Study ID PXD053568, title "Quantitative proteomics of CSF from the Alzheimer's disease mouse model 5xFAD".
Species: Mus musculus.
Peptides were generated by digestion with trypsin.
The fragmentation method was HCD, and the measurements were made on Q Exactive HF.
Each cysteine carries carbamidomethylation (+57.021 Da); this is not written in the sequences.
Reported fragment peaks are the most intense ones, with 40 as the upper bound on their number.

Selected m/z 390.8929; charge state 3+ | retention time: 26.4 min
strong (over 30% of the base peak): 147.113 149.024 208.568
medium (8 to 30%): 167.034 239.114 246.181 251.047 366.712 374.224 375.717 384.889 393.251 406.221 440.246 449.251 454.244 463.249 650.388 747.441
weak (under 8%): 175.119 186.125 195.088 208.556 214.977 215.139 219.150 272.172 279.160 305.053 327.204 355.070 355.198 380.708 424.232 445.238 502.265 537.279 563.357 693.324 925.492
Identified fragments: 147.11 -> y1 +K, 246.18 -> y2 +V, 393.25 -> y3 +F, 563.36 -> y5 +GI, 650.39 -> y6 +S, 747.44 -> y7 +P, 374.22 -> y7++, 239.11 -> b2 +HT, 424.23 -> b4 +GK, 925.49 -> b9, 463.25 -> b9++, 406.22 -> b4-H2O, 380.71 -> b8-H2O++, 454.24 -> b9-H2O++, 384.89 -> prec-H2O+++, 355.20 -> PSGI internal, 502.27 -> PSGIF internal
Peptide: HTGKPSGIFVK [0.99]
Neutral mass: 1169.657 Da